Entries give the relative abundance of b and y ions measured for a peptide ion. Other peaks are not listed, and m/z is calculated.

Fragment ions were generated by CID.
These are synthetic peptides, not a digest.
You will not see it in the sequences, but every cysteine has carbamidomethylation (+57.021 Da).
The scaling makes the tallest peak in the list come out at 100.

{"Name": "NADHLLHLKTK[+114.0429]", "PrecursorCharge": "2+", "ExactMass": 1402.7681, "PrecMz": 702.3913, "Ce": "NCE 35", "moz": [261.156,276.132,301.114,362.203,370.724,401.204,427.266,438.173,457.746,483.808,490.298,521.793,551.257,552.338,572.317,603.382,609.851,645.370,664.341,740.441,801.400,853.525,914.484,966.609,1042.579,1103.668,1143.627,1218.695], "height": [24,2,2,43,5,3,1,15,3,4,42,6,48,100,10,49,34,50,40,62,35,61,41,23,37,7,9,2], "annotation": ["y1","b5²⁺","b3","y2","y5²⁺","b7²⁺","y6²⁺","b4","b8²⁺","y7²⁺","y3","b9²⁺","b5","y8²⁺","b10²⁺","y4","y9²⁺","y10²⁺","b6","y5","b7","y6","b8","y7","b9","y8","b10","y9"]}

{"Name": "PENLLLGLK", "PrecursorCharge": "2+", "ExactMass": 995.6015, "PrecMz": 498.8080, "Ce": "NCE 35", "moz": [147.113,227.103,260.197,317.218,341.146,385.760,430.302,450.282,454.230,543.386,567.314,656.471,680.398,737.419,770.513,850.503,899.556], "height": [2,25,2,17,15,2,17,1,10,21,6,18,6,4,100,4,29], "annotation": ["y1","b2","y2","y3","b3","y7²⁺","y4","y8²⁺","b4","y5","b5","y6","b6","b7","y7","b8","y8"]}

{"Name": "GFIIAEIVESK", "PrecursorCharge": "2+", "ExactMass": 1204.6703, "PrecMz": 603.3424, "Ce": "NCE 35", "moz": [205.097,234.145,318.181,363.187,431.265,444.755,462.256,501.298,502.302,575.340,631.345,704.383,744.429,775.420,843.497,888.504,972.540,1001.588,1059.572], "height": [10,15,49,64,30,4,46,25,33,20,18,54,41,100,82,84,24,21,5], "annotation": ["b2","y2","b3","y3","b4","y8²⁺","y4","y9²⁺","b5","y5","b6","y6","b7","y7","b8","y8","b9","y9","b10"]}

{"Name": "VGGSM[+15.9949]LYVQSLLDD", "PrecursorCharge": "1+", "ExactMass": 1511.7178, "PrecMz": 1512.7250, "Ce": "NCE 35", "moz": [475.240,561.270,690.330,724.333,789.399,823.402,951.460,952.462,1038.492,1065.546,1151.577,1212.582,1264.661,1299.614,1356.635,1379.688,1413.657], "height": [2,4,3,30,6,31,40,13,11,4,61,2,76,2,7,100,2], "annotation": ["y4","b6","y6","b7","y7","b8","b9","y8","b10","y9","b11","y10","b12","y11","y12","b13","y13"]}

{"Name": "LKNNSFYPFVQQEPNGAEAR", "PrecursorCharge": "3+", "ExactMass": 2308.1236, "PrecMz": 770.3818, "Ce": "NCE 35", "moz": [246.156,357.680,375.199,446.236,470.272,486.231,503.257,550.260,556.282,557.304,599.794,605.816,617.300,669.846,673.328,704.373,714.353,721.855,733.875,798.396,803.386,843.396,846.923,867.436,876.921,903.944,967.973,971.454,1032.495,1034.480,1068.013,1098.527,1099.513,1111.557,1198.581,1210.625,1338.684,1595.785], "height": [3,10,3,2,1,3,6,7,2,3,7,5,4,10,1,16,100,74,20,36,24,28,2,38,3,1,1,21,6,3,2,1,12,7,2,13,4,3], "annotation": ["y2","y7²⁺","y3","y4","b4","y9²⁺","y5","y10²⁺","b9²⁺","b5","y11²⁺","b10²⁺","y6","b11²⁺","y12²⁺","b6","y7","y13²⁺","b12²⁺","b13²⁺","y14²⁺","y8","b14²⁺","b7","y15²⁺","b15²⁺","b17²⁺","y9","b18²⁺","y18²⁺","b19²⁺","y19²⁺","y10","b9","y11","b10","b11","b13"]}

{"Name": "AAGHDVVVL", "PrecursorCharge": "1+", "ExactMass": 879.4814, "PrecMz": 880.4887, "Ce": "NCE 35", "moz": [337.162,452.189,551.257,650.326,681.393,738.414,749.394], "height": [1,5,26,71,1,3,100], "annotation": ["b4","b5","b6","b7","y6","y7","b8"]}

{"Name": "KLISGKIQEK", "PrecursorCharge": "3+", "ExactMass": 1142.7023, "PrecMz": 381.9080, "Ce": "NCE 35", "moz": [147.113,259.153,370.755,395.227,451.769,499.324,508.311,517.298,789.446], "height": [6,11,17,17,61,11,100,17,11], "annotation": ["y1","y4²⁺","b7²⁺","y7²⁺","y8²⁺","b5","y9²⁺","y4","y7"]}

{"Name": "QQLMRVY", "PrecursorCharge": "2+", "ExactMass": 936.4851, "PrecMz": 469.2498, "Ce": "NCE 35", "moz": [182.081,257.124,281.150,329.179,341.191,370.208,378.713,405.221,437.251,501.249,568.291,657.350,681.375,756.419], "height": [57,8,18,1,13,20,11,2,100,2,47,2,35,8], "annotation": ["y1","b2","y2","b5²⁺","y5²⁺","b3","b6²⁺","y6²⁺","y3","b4","y4","b5","y5","b6"]}

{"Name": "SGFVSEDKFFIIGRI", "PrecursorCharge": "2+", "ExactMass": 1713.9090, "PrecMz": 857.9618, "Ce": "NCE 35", "moz": [288.203,292.129,345.224,391.198,433.268,458.309,478.230,497.316,499.235,554.829,571.393,572.769,607.272,619.351,629.311,662.867,685.853,712.401,714.364,718.461,722.299,785.935,792.414,814.446,850.394,865.529,993.624,997.463,1108.651,1144.531,1237.694,1257.615,1324.726,1370.699,1423.794,1427.721], "height": [2,23,41,10,2,56,5,6,2,6,55,13,9,3,10,45,4,47,14,85,26,37,81,20,4,81,96,34,68,26,38,32,100,29,12,4], "annotation": ["y2","b3","y3","b4","y7²⁺","y4","b5","y8²⁺","b9²⁺","y9²⁺","y5","b10²⁺","b6","y10²⁺","b11²⁺","y11²⁺","b12²⁺","y12²⁺","b13²⁺","y6","b7","y13²⁺","b14²⁺","y14²⁺","b8","y7","y8","b9","y9","b10","y10","b11","y11","b12","y12","b13"]}

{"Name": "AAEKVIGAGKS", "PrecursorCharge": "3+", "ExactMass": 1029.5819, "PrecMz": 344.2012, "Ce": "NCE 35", "moz": [143.081,181.605,210.116,266.658,272.124,291.166,306.689,335.200,362.203,370.719,380.240,400.219,419.225,444.761,480.280,499.287,532.309,612.372,669.393], "height": [12,2,7,6,1,9,12,3,5,2,6,1,30,100,23,10,1,6,1], "annotation": ["b2","y4²⁺","y5²⁺","y6²⁺","b3","y3","b6²⁺","b7²⁺","y4","b8²⁺","y8²⁺","b4","y5","y9²⁺","y10²⁺","b5","y6","b6","b7"]}

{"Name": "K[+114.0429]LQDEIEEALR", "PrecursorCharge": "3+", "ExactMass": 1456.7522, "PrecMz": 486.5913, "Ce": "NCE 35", "moz": [175.119,242.648,244.645,288.203,300.161,309.166,356.229,359.240,364.682,365.708,421.224,430.230,550.267,551.772,585.786,599.315,608.314,617.325,642.328,728.357,730.409,841.441,859.452,970.484], "height": [16,2,6,20,12,20,21,38,13,31,69,6,28,8,15,18,4,100,9,47,12,23,1,2], "annotation": ["y1","b3²⁺","y4²⁺","y2","b4²⁺","y5²⁺","b2","y3","b5²⁺","y6²⁺","b6²⁺","y7²⁺","b8²⁺","y9²⁺","b9²⁺","b4","y10²⁺","y5","b10²⁺","b5","y6","b6","y7","b7"]}